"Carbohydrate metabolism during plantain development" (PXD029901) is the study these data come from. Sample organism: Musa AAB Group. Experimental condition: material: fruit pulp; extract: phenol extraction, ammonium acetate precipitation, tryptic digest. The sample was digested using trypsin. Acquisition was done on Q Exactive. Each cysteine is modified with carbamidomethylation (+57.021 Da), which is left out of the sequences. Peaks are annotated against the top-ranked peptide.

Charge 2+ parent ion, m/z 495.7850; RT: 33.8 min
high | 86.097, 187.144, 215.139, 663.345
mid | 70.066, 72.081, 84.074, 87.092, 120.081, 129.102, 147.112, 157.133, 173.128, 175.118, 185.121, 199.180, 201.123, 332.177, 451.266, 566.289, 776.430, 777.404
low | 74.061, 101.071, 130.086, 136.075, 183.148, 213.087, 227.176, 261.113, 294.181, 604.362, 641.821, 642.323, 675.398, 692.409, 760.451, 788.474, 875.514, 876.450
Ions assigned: y1 = 175.118; y3 = 451.266; y4 = 566.289; y5 = 663.345; y5^2+ = 332.177; y6 = 776.430; b2 = 215.139; a1 = 74.061; a2 = 187.144; int. LI-CO = 199.180; int. PD = 213.087; int. LI = 227.176; imm. P = 70.066; imm. L/I = 86.097; imm. Y = 136.075
Potential peptides:
1. TLIPDLYR - confident
Mods: none
Chemical formula: C46H75N11O13
Monoisotopic mass: 989.5546 Da
Order not shown by the fragments: T1-L2, L6-Y7